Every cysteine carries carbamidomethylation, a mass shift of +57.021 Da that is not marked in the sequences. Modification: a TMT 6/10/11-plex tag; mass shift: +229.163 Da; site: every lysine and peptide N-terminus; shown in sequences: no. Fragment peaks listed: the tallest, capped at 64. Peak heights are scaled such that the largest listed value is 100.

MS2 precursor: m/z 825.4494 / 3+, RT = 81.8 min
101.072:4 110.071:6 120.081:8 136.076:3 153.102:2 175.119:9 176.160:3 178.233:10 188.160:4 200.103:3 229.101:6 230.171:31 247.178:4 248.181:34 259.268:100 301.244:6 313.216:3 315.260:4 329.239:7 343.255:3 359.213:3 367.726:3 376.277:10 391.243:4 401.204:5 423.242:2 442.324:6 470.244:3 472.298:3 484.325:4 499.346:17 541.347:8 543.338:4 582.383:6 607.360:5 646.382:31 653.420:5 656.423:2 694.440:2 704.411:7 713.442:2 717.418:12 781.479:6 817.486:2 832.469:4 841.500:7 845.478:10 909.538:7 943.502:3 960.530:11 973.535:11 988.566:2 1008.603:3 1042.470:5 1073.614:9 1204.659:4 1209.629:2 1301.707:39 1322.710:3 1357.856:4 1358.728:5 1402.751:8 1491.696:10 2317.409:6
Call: VLGM(+15.99)AQQVTPMIQQYGPLVR
Confidence in the match: very high
PTMs: oxidation on M4
Molecular formula: C107[13C]4H185N28[15N]O30S2
Calculated monoisotopic mass: 2473.3388 Da
Cleavages seen: 17 of 19
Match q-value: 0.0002
Species: Bacillus subtilis
Residues whose order the peaks leave open: P17-V19
Labelled peaks: imm Q (101.072), imm Y (136.076), y1 (175.119), cleaved tag (230.171), a1 (301.244), b1 (329.239), b2 (442.324), internal-PMIQ (470.244), y4 (484.325), b3 (499.346), y5 (541.347), b4-CH4SO (582.383), b4 (646.382), b5-CH4SO (653.420), y6 (704.411), b5 (717.418), b6-CH4SO (781.479), a6 (817.486), y7 (832.469), b6 (845.478), b7-CH4SO (909.538), y8-NH3 (943.502), y8 (960.530), b7 (973.535), b8-CH4SO (1008.603), y9 (1073.614), y10 (1204.659), y11 (1301.707), y12 (1402.751)

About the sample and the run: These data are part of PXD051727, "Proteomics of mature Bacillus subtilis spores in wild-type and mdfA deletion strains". The sample comes from Bacillus subtilis PY79. The sample: strain: PY79; material: mature spores; extract: high pH reversed-phase peptide fraction; fraction: 7. Cleaved with trypsin. Tandem mass spectra were obtained on Orbitrap Fusion.